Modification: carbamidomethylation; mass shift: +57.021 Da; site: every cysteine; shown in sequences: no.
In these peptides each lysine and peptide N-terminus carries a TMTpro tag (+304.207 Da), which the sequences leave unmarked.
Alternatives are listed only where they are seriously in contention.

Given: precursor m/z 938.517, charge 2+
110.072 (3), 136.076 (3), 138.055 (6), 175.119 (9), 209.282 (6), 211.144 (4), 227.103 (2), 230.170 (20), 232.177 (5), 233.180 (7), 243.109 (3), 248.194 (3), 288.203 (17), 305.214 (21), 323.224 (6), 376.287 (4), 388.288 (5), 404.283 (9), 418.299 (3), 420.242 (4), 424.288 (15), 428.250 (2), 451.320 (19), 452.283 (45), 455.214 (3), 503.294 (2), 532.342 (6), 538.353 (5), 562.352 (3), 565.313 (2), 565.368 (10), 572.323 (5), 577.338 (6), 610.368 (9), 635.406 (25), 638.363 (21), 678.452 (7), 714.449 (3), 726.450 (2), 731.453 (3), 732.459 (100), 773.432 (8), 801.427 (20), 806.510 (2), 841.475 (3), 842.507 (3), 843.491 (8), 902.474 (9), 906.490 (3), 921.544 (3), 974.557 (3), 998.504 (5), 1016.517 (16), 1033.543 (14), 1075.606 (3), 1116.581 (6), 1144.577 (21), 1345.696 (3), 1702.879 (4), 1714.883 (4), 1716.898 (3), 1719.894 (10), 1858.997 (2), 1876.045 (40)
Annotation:
ion	m/z
y1	451.320
y2	538.353
y3	635.406
y4	732.459
y6	974.557
y7	1075.606
b1	452.283
b2	638.363
b3	801.427
b4	902.474
b5	1016.517
b6	1144.577
y4-H2O	714.449
y5-H2O	842.507
y5-NH3	843.491
b5-H2O	998.504
a1	424.288
a2	610.368
a3	773.432
a6	1116.581
internal-NQ	243.109
immonium Y	136.076
tag ion	305.214
Suggested sequence: FWYTNQPPSK (very high, 99%)
Modified residues: only the fixed ones | Chemical formula: C77[13C]14H132N16[15N]4O22 | Explained intensity: 59% | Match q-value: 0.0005 | Source protein: Transmembrane protein 182 (TMEM182, Q6ZP80) | Position in protein: 75-84 | Species: Homo sapiens | Residues the ladder does not order: none

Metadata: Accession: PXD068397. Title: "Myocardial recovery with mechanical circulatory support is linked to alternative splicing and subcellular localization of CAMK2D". The sample derives from Homo sapiens. The enzyme used for digestion was trypsin. Measurements were performed with Q Exactive HF-X as the instrument. Note that fragments of known charge are reported as if singly charged.